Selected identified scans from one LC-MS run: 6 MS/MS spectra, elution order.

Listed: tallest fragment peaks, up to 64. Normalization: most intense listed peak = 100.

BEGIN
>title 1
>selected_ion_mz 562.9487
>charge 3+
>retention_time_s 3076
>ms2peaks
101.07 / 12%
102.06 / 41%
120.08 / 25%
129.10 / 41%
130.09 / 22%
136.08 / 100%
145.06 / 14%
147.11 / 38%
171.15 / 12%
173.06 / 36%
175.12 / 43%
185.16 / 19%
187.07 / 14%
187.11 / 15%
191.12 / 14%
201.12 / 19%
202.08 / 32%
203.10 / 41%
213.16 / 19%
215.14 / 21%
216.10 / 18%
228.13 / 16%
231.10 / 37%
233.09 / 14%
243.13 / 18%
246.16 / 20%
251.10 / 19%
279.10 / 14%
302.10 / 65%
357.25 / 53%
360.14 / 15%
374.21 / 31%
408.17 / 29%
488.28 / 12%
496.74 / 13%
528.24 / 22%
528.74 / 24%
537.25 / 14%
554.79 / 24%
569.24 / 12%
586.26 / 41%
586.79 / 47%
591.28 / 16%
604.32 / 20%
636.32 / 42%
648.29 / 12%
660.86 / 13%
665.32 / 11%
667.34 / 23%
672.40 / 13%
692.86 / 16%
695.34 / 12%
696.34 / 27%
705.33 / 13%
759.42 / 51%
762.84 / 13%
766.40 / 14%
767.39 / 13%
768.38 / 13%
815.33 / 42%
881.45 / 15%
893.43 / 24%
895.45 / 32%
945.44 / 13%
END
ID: DGEIVVQC[Carbamidomethyl]HNM[Oxidation]VLR with an M+1 precursor
Confidence: 0.85
Mods: carbamidomethylation on C8 and oxidation on M11; Neutral mass: 1685.824 Da (M+1 peak)
Fragment assignments: 101.07 (imm(Q)), 102.06 (imm(E)), 145.06 (a2), 173.06 (b2), 175.12 (y1), 302.10 (b3), 528.74 (y8-NH3++), 537.25 (y8++), 554.79 (y9-CH4SO++), 586.79 (y9++), 604.32 (y10-CH4SO++), 636.32 (y10++), 660.86 (y11-CH4SO++), 692.86 (y11++), 768.38 (y6-NH3), 945.44 (y7)

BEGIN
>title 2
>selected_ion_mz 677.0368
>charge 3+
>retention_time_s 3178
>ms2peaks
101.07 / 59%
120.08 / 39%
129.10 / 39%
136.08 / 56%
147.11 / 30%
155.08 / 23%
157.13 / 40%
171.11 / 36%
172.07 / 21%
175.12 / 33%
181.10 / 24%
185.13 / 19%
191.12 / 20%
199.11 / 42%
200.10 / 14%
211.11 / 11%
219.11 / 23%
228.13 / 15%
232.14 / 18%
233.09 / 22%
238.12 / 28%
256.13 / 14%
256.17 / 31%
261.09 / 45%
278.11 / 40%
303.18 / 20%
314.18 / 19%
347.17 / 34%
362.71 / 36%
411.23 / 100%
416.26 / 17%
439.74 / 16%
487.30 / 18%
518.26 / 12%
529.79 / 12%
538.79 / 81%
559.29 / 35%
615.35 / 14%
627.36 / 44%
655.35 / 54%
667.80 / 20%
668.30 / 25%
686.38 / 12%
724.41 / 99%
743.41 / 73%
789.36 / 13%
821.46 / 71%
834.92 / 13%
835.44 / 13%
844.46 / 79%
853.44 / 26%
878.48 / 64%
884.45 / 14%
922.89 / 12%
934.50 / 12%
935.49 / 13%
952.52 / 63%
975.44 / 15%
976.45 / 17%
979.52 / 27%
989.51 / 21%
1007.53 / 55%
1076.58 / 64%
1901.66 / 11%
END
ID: GNAANKVPTVPTGPPPGQVAR with an M+1 precursor
Confidence: 0.99
Mods: none; Neutral mass: 2028.089 Da (M+1 peak)
Fragment assignments: 101.07 (imm(Q)), 155.08 (int(GP)), 171.11 (int(VA)), 172.07 (b2), 175.12 (y1), 181.10 (int(PT-H2O)), 199.11 (int(PT)), 228.13 (int(QV)), 238.12 (int(PTG-H2O)), 256.13 (int(PTG)), 314.18 (y6++), 362.71 (y7++), 411.23 (y8++), 439.74 (y9++), 529.79 (y11-H2O++), 538.79 (y11++), 627.36 (y6), 655.35 (b7), 724.41 (y7), 821.46 (y8), 835.44 (b9-H2O), 853.44 (b9), 878.48 (y9), 934.50 (b10-H2O), 935.49 (b10-NH3), 952.52 (b10), 1076.58 (y11)

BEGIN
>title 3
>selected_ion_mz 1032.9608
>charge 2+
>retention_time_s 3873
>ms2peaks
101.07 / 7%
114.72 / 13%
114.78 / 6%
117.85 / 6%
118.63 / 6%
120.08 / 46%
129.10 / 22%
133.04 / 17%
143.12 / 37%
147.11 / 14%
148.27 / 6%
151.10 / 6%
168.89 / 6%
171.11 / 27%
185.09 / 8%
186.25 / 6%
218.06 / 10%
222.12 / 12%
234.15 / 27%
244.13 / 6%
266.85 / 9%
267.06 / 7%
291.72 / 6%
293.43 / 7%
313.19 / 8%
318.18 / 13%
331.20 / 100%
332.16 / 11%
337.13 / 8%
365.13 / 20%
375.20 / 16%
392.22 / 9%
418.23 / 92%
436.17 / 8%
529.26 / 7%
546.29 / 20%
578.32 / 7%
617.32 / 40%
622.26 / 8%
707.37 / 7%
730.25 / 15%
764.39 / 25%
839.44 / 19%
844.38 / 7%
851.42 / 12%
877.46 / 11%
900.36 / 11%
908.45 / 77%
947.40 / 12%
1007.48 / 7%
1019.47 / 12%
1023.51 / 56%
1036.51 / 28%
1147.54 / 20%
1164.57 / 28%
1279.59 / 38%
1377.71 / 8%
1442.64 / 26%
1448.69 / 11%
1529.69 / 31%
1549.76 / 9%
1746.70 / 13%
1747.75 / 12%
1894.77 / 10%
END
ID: AVFGC[Carbamidomethyl]SYDQQGSFAQSPSK with an M+1 precursor
Confidence: 0.99
Mods: carbamidomethylation on C5; Neutral mass: 2063.907 Da (M+1 peak)
Fragment assignments: 101.07 (imm(Q)), 120.08 (imm(F)), 129.10 (y1-H2O), 133.04 (imm(C(cam))), 143.12 (a2), 147.11 (y1), 171.11 (b2), 185.09 (int(SP)), 218.06 (int(GC[Carbamidomethyl])), 234.15 (y2), 313.19 (y3-H2O), 318.18 (b3), 331.20 (y3), 365.13 (int(FGC[Carbamidomethyl])), 375.20 (b4), 418.23 (y4), 529.26 (y5-NH3), 546.29 (y5), 617.32 (y6), 622.26 (b6), 764.39 (y7), 851.42 (y8), 900.36 (b8), 908.45 (y9), 947.40 (y17++), 1019.47 (y10-NH3), 1036.51 (y10), 1147.54 (y11-NH3), 1164.57 (y11), 1279.59 (y12), 1442.64 (y13), 1529.69 (y14)

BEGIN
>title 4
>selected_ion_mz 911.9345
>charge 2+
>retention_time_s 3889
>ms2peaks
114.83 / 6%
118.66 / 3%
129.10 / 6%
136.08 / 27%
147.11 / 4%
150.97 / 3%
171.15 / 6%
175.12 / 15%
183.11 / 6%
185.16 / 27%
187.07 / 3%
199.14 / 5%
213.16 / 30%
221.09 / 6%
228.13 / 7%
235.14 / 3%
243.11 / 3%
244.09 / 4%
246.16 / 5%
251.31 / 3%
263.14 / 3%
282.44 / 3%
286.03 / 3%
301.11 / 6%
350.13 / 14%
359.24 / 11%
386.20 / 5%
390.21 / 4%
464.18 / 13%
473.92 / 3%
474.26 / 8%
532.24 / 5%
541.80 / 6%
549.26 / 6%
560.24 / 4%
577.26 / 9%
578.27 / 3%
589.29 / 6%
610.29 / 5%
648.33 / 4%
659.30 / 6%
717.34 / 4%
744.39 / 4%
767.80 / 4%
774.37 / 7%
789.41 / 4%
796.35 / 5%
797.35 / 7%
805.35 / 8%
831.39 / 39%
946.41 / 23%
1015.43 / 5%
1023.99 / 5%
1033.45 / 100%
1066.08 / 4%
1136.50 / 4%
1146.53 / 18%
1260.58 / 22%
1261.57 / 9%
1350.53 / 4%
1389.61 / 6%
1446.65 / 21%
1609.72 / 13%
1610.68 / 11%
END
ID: LVYGENISDGGQDDLAR with an M+1 precursor
Confidence: 0.99
Mods: none; Neutral mass: 1821.854 Da (M+1 peak)
Fragment assignments: 136.08 (imm(Y)), 175.12 (y1), 185.16 (a2), 187.07 (int(GE)), 213.16 (b2), 221.09 (int(YG)), 228.13 (int(NI)), 235.14 (int(VY-CO)), 243.11 (int(GGQ)), 244.09 (int(EN)), 246.16 (y2), 263.14 (int(VY)), 301.11 (int(GEN)), 350.13 (int(YGE)), 359.24 (y3), 464.18 (int(YGEN)), 474.26 (y4), 589.29 (y5), 659.30 (b6-NH3), 717.34 (y6), 774.37 (y7), 789.41 (b7), 796.35 (y15-H2O++), 805.35 (y15++), 831.39 (y8), 946.41 (y9), 1015.43 (y10-H2O), 1033.45 (y10), 1146.53 (y11), 1260.58 (y12), 1389.61 (y13), 1446.65 (y14), 1609.72 (y15)

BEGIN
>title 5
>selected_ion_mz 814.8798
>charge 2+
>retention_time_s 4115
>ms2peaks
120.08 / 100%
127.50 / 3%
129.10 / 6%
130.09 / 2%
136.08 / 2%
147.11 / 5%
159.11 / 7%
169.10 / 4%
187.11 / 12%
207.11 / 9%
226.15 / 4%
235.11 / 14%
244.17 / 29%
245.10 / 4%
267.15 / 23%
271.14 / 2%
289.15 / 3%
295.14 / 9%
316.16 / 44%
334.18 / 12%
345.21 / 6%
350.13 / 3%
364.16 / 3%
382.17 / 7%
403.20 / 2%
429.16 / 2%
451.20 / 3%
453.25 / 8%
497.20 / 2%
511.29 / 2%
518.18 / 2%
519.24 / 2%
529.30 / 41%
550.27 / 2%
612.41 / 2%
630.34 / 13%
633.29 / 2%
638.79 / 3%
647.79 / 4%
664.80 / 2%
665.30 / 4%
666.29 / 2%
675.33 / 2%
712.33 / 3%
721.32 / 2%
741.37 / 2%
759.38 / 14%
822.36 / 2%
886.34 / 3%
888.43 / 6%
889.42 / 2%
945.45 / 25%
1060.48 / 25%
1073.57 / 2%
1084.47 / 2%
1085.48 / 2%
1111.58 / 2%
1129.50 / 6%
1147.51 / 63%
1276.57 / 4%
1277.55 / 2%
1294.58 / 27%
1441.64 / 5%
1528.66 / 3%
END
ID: VSFFSDGEETPSTPK with an M+1 precursor
Confidence: 0.99
Mods: none; Neutral mass: 1627.745 Da (M+1 peak)
Fragment assignments: 120.08 (imm(F)), 129.10 (y1-H2O), 130.09 (y1-NH3), 147.11 (y1), 159.11 (a2), 169.10 (b2-H2O), 187.11 (b2), 207.11 (int(SF-CO)), 226.15 (y2-H2O), 235.11 (int(SF)), 244.17 (y2), 267.15 (int(FF-CO)), 295.14 (int(FF)), 316.16 (b3-H2O), 334.18 (b3), 345.21 (y3), 350.13 (int(FSD)), 382.17 (int(SFF)), 497.20 (int(FFSD)), 511.29 (y5-H2O), 529.30 (y5), 550.27 (b5-H2O), 630.34 (y6), 638.79 (y12-H2O++), 647.79 (y12++), 712.33 (y13-H2O++), 721.32 (y13++), 741.37 (y7-H2O), 759.38 (y7), 888.43 (y8), 945.45 (y9), 1060.48 (y10), 1129.50 (y11-H2O), 1147.51 (y11), 1276.57 (y12-H2O), 1277.55 (y12-NH3), 1294.58 (y12), 1441.64 (y13)

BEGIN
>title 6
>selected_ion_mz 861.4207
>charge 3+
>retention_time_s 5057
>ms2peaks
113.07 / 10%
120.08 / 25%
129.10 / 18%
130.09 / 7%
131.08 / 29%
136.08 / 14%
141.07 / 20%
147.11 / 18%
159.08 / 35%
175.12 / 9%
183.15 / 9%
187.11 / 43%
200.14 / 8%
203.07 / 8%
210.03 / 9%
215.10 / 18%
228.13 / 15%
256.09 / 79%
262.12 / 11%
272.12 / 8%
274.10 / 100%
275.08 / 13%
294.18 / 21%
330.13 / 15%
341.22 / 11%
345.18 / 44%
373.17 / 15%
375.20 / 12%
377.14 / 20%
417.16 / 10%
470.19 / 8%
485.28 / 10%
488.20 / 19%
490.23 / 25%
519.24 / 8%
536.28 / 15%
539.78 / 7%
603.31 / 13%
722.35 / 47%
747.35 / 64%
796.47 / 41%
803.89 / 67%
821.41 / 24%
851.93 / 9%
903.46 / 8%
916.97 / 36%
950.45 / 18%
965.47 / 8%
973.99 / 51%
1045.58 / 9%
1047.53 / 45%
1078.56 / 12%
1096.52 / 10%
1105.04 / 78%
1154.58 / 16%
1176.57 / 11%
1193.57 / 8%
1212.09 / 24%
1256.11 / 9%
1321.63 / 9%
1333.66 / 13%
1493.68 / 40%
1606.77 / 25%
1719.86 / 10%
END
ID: ASDVDFNLLLGDQDKEVGENQFK with an M+1 precursor
Confidence: 0.99
Mods: none; Neutral mass: 2581.240 Da (M+1 peak)
Fragment assignments: 120.08 (imm(F)), 129.10 (y1-H2O), 130.09 (y1-NH3), 131.08 (a2), 141.07 (b2-H2O), 147.11 (y1), 159.08 (b2), 187.11 (int(DV-CO)), 200.14 (int(NL-CO)), 203.07 (int(SD)), 215.10 (int(DV)), 228.13 (int(NL)), 256.09 (b3-H2O), 262.12 (int(FN)), 274.10 (b3), 294.18 (y2), 330.13 (int(DVD)), 341.22 (int(NLL)), 345.18 (a4), 373.17 (b4), 375.20 (int(FNL)), 377.14 (int(DFN)), 417.16 (int(SDVD)), 470.19 (b5-H2O), 488.20 (b5), 490.23 (int(DFNL)), 536.28 (y4), 539.78 (y9++), 722.35 (y6), 747.35 (y13++), 803.89 (y14++), 821.41 (y7), 851.93 (y15-NH3++), 916.97 (y16++), 950.45 (y8), 965.47 (y17-NH3++), 973.99 (y17++), 1047.53 (y18++), 1078.56 (y9), 1096.52 (y19-NH3++), 1105.04 (y19++), 1154.58 (y20++), 1193.57 (y10), 1212.09 (y21++), 1321.63 (y11), 1493.68 (y13), 1606.77 (y14), 1719.86 (y15)

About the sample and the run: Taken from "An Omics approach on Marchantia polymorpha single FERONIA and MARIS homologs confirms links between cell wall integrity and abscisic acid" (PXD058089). The analysed material came from Marchantia polymorpha. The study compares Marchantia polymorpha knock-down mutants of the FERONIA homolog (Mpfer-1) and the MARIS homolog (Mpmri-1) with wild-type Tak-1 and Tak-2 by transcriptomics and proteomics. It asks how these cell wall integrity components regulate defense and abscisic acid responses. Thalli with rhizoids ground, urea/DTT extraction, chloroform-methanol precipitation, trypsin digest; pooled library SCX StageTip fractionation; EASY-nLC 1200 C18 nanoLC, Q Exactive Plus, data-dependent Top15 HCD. Sample details: run type: fraction series; material: thallus with rhizoids; pooled conditions: Tak-1, Tak-2, Mpfer-1, Mpmri-1; extract: strong cation exchange fractionation; fraction: SCX fraction 5. Proteins were proteolysed with trypsin. The instrument in this experiment was Q Exactive Plus; ions were fragmented by HCD.